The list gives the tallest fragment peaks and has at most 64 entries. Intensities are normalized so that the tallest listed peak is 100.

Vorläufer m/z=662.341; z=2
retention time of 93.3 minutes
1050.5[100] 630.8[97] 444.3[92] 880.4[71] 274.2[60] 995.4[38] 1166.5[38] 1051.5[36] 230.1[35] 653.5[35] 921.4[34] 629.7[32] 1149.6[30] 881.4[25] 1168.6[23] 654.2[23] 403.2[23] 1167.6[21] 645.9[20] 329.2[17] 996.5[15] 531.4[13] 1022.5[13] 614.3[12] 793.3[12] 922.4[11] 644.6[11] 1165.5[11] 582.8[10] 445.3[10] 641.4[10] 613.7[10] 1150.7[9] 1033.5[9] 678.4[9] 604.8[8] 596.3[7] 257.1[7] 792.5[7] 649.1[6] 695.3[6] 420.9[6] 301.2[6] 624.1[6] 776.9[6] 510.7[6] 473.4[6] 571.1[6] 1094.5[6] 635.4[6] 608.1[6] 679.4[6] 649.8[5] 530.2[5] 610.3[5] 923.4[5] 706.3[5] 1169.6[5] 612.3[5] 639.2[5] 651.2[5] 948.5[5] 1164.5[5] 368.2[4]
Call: (+229.16)-VDSFNEEVR, 99%
Calculated mass: 1322.6669 Da
Explained intensity: 58%
Bonds covered: 8 of 8
Protein match: Integrin beta-5 (ITGB5, P18084)
Location: 227-235
Taxon: Homo sapiens
Measured neutral mass: 1322.667 Da
Stretches of unproven order: none
Labelled peaks:
1050.5[100][b7] 630.8[97][unknown] 444.3[92][b2] 880.4[71][y7] 274.2[60][y2] 995.4[38][y8] 1166.5[38][unknown] 1051.5[36][b7 isotope] 230.1[35][unknown] 653.5[35][precursor-H2O²⁺] 921.4[34][b6] 629.7[32][unknown] 1149.6[30][b8] 881.4[25][y7 isotope] 1168.6[23][unknown] 654.2[23][unknown] 403.2[23][y3] 1167.6[21][unknown] 645.9[20][unknown] 329.2[17][b1] 996.5[15][y8 isotope] 531.4[13][b3] 1022.5[13][a7] 614.3[12][unknown] 793.3[12][y6] 922.4[11][b6 isotope] 644.6[11][unknown] 1165.5[11][unknown] 582.8[10][unknown] 445.3[10][b2 isotope] 641.4[10][unknown] 613.7[10][unknown] 1150.7[9][b8 isotope] 1033.5[9][b7-NH3] 678.4[9][b4] 604.8[8][unknown] 596.3[7][unknown] 257.1[7][y2-NH3] 792.5[7][b5] 649.1[6][unknown] 695.3[6][unknown] 420.9[6][unknown] 301.2[6][a1] 624.1[6][unknown] 776.9[6][unknown] 510.7[6][unknown] 473.4[6][unknown] 571.1[6][unknown] 1094.5[6][unknown] 635.4[6][unknown] 608.1[6][unknown] 679.4[6][unknown] 649.8[5][unknown] 530.2[5][unknown] 610.3[5][unknown] 923.4[5][unknown] 706.3[5][unknown] 1169.6[5][unknown] 612.3[5][unknown] 639.2[5][unknown] 651.2[5][unknown] 948.5[5][unknown] 1164.5[5][unknown] 368.2[4][unknown]

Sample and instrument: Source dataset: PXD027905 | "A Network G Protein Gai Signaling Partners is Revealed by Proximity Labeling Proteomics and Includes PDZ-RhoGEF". The specimen is from Homo sapiens. The protease here was trypsin. Which instrument and fragmentation? Orbitrap Fusion and CID. Expect fragment mass errors of up to 0.5 m/z.